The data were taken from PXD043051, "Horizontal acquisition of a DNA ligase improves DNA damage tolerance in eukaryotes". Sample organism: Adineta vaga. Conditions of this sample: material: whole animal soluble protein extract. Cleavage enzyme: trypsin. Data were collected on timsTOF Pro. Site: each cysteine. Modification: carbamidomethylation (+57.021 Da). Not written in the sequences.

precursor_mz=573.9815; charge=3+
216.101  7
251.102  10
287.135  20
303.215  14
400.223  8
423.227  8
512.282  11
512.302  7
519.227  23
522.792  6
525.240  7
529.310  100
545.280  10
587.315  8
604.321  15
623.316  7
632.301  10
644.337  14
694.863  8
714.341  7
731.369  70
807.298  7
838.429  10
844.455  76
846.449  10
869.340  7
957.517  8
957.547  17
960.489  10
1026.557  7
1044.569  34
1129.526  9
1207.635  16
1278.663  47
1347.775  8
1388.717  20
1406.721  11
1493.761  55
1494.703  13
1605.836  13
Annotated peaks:
  303.215 y2+ +KR
  529.310 y4+ +PE
  644.337 y5+ +D
  731.369 y6+ +S
  844.455 y7+ +L
  1044.569 y9+ +SI
  522.792 y9++
  1207.635 y10+ +Y
  604.321 y10++
  1278.663 y11+ +A
  1406.721 y12+ +Q
  1493.761 y13+ +S
  512.282 y4-NH3+
  714.341 y6-NH3+
  1026.557 y9-H2O+
  1388.717 y12-H2O+
  694.863 y12-H2O++
  251.102 YS internal
  287.135 SQA internal
  400.223 ISQA internal
Interpretation: LISQAYSILSDPEKR
Confidence: 99%
Other candidates: -
Modified residues: none; Monoisotopic mass: 1718.9203 Da; Precursor error: +1.4 ppm; Backbone bonds with an ion: 10 of 14; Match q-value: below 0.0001; Neutral mass: 1718.923 Da